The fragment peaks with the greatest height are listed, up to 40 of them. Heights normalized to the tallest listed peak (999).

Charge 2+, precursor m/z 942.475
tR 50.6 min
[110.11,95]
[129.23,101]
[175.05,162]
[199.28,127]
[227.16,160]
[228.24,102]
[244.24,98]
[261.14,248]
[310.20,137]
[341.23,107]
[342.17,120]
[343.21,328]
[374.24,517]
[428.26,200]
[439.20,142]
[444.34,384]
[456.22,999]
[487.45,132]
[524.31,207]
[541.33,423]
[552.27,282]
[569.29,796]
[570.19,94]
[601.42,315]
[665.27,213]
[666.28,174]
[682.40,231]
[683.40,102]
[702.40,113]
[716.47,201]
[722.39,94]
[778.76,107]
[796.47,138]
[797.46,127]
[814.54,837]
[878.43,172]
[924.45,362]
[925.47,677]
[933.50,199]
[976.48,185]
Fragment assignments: 175.05 y1 +R, 702.40 y5, 976.48 y7 +HH, 722.39 y11^2+, 343.21 y2-H2O, 310.20 b3-H2O, 933.50 precursor-H2O^2+, 110.11 imm(H)
Assignment: ITILHTNDHHGHFWR, 90%
Chemical formula: C86H122N28O21 | Calculated mass: 1882.9339 Da | Explained intensity: 13% | Backbone bonds with an ion: 4 of 14 | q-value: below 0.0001 | Neutral mass: 1882.935 Da

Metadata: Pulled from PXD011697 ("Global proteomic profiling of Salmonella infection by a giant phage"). The sample was obtained from Salmonella phage SPN3US. The sample: material: cells; medium: M9CA medium with glucose. The protease used was trypsin. For these measurements the instrument was Orbitrap Fusion Lumos. Fragment tolerance: 0.5 m/z.